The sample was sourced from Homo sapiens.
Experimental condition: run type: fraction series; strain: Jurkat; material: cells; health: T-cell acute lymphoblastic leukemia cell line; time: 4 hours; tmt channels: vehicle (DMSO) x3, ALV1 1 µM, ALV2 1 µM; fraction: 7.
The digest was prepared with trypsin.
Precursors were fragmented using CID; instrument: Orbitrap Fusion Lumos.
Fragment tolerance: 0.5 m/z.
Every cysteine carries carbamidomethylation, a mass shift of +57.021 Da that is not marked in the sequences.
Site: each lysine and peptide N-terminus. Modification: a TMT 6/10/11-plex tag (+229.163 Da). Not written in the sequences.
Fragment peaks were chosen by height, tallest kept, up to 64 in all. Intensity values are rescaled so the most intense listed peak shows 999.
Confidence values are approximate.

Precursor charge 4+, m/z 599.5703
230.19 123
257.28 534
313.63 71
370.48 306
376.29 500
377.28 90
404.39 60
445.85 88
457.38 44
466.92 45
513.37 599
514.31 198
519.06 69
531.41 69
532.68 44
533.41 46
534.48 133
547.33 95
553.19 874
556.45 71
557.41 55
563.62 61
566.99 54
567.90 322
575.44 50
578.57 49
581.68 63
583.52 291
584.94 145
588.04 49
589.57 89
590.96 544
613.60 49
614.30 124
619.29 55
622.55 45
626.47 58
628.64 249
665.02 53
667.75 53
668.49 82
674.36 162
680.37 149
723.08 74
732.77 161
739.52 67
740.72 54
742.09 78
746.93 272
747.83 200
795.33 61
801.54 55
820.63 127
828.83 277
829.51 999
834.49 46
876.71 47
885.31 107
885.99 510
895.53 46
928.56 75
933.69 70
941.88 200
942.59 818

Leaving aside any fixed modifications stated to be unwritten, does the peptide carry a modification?
None to report.

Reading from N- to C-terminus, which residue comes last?
Lysine (K)

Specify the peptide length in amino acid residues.
Residues: 17.

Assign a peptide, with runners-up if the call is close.
SCGSSSHENRPLDLLHK - almost certain, 99%

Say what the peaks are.
257.28 y2 2+; 370.48 y4 2+; 376.29 y1; 377.28 y1 isotope; 445.85 y9 3+; 513.37 y2; 514.31 y2 isotope; 531.41 b8 2+; 534.48 b3 or y11 3+; 553.19 b13 3+; 590.96 b14 3+; 626.47 y3; 628.64 b15 3+; 674.36 b16 3+; 680.37 a5; 732.77 y10 2+; 739.52 y4; 795.33 b6; 828.83 b13 2+; 885.31 b14 2+; 941.88 b15 2+

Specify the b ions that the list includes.
b6, b8, b13, b14, b15 and b16.

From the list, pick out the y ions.
y1, y2, y3, y4, y9 and y10.

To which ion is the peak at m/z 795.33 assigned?
You are looking at b6 at m/z 795.33, which corresponds to the first 6 residues (SCGSSS), charge 1+.

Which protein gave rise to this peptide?
E3 ubiquitin-protein ligase HUWE1 (HUWE1, Q7Z6Z7), residues 3258 to 3274.